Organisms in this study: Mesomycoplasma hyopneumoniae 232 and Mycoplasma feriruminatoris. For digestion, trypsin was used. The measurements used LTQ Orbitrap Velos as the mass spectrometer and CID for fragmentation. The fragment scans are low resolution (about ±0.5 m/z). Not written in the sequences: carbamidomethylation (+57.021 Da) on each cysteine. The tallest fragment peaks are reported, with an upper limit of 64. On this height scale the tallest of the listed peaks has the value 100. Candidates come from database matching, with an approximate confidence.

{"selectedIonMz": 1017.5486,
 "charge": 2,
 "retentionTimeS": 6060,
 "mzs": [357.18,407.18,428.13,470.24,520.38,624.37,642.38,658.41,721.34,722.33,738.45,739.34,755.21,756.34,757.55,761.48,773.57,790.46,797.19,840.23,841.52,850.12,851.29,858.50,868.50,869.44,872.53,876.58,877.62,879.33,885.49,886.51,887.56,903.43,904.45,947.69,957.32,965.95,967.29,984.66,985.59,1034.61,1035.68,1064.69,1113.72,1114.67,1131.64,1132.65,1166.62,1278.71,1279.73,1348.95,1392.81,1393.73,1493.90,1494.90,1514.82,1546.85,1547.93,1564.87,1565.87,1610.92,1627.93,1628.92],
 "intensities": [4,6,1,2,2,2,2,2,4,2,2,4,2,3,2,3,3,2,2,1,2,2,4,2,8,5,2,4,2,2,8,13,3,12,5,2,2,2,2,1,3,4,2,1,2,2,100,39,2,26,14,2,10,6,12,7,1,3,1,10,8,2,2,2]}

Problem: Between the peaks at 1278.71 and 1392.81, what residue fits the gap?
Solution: With a residue mass of 114.04, asparagine (N) matches the gap of 114.10.

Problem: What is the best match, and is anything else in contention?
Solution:
- LNEIATNFPSADQIIFLK (0.99)

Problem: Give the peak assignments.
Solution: {"1131.64": "y10", "1132.65": "y10 iso1", "1278.71": "y11", "1279.73": "y11 iso1", "886.51": "b8-NH3", "1493.90": "y13", "903.43": "b8", "1564.87": "y14", "1392.81": "y12", "1565.87": "y14 iso1", "885.49": "b8-H2O", "1494.90": "y13 iso1", "407.18": "y3", "1393.73": "y12 iso1", "904.45": "b8 iso1", "739.34": "b7-NH3", "357.18": "b3", "876.58": "y7", "1034.61": "y9", "887.56": "b8-NH3 iso1", "756.34": "b7", "1546.85": "y14-H2O", "761.48": "y6", "1628.92": "b15 iso1", "520.38": "y4", "1627.93": "b15", "1610.92": "b15-NH3", "858.50": "y7-H2O", "470.24": "b4", "1035.68": "y9 iso1", "624.37": "b6-H2O", "642.38": "b6", "877.62": "y7 iso1", "1547.93": "y14-H2O iso1"}

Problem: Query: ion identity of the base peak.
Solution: The ion y10 gives the peak at m/z 1131.64; it corresponds to the last 10 residues (PSADQIIFLK), charge 1+.